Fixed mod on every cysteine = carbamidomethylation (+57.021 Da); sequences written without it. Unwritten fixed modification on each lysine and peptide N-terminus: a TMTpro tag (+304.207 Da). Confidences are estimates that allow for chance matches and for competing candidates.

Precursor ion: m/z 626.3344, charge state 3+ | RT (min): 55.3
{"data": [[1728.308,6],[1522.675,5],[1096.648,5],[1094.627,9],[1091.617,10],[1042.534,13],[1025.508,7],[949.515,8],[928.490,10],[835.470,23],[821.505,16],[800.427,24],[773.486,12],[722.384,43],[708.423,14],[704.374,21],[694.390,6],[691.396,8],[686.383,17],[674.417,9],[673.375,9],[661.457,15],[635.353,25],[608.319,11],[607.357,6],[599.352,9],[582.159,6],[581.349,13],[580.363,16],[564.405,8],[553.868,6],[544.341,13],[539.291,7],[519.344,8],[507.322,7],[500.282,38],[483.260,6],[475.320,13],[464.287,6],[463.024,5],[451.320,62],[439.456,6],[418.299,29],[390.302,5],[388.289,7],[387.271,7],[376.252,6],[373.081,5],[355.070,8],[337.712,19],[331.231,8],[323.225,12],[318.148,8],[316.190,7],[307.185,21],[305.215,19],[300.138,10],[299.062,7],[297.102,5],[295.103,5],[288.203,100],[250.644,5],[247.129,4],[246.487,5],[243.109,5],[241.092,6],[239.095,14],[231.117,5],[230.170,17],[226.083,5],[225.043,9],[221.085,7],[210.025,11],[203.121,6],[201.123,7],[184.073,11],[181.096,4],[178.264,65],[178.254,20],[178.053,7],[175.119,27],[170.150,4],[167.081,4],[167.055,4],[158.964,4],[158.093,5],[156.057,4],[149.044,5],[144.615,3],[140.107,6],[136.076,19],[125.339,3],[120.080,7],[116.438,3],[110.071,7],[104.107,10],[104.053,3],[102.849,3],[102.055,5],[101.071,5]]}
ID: LGCSLNQNSVPDIR
Posterior probability: 99%
Precursor mass error: +0.9 ppm; Matched intensity: 39%; Backbone bonds with an ion: 12 of 13; Order taken from the database: P11-D12
Fragment ions:
| m/z | ion |
|---|---|
| 101.07 | Imm-Q |
| 158.09 | y1-NH3 |
| 175.12 | y1 |
| 250.64 | y4++ |
| 288.20 | y2 |
| 305.22 | whole tag |
| 390.30 | a1 |
| 418.30 | b1 |
| 475.32 | b2 |
| 483.26 | y4-NH3 |
| 500.28 | y4 |
| 599.35 | y5 |
| 607.36 | a3 |
| 635.35 | b3 |
| 686.38 | y6 |
| 694.39 | a4 |
| 704.37 | b4-H2O |
| 722.38 | b4 |
| 800.43 | y7 |
| 835.47 | b5 |
| 928.49 | y8 |
| 949.52 | b6 |
| 1025.51 | y9-NH3 |
| 1042.53 | y9 |

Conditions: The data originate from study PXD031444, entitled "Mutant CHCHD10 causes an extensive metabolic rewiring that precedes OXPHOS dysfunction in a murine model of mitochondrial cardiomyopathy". Source species: Mus musculus. Experimental condition: material: heart. Protease for the digest: trypsin. Fragmentation: HCD; instrument: Orbitrap Fusion Lumos.